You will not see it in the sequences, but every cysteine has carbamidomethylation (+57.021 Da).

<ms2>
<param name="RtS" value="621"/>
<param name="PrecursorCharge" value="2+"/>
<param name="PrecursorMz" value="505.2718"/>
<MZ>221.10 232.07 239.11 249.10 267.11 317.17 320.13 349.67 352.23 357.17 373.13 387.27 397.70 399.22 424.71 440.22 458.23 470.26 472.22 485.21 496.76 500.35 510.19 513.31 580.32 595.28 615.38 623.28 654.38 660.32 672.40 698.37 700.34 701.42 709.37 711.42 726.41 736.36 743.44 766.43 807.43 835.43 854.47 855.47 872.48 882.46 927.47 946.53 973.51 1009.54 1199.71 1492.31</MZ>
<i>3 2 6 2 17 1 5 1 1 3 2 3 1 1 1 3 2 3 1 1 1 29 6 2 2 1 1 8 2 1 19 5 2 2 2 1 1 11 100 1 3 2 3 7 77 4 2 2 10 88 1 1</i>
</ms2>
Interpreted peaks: 672.40 is y(6) | 743.44 is y(7) +A | 872.48 is y(8) +E | 267.11 is b(2) +HE | 736.36 is b(7) | 835.43 is b(8) +V | 654.38 is y(6)-H2O | 726.41 is y(7)-NH3 | 854.47 is y(8)-H2O | 249.10 is b(2)-H2O | 320.13 is b(3)-H2O | 239.11 is a(2) | 807.43 is a(8) | 496.76 is precursor-NH3++ | 1009.54 is precursor | 399.22 is internal-DALV
Assignment: HEADALVVR
Probability: 0.90
Alternative assignments: HEADAVLVR (confidence 0.10)
These differ by one swap of neighbours.
Mass error: -6.1 ppm | Intensity explained: 74% | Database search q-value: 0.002 | Protein: alpha-L-fucosidase (CC_0795, Q9AA16) | Position in protein: 510-518 | Taxon: Caulobacter vibrioides | Order not fixed by the main ion series: D4-V7

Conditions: The digesting enzyme was trypsin. The instrument used was timsTOF Pro.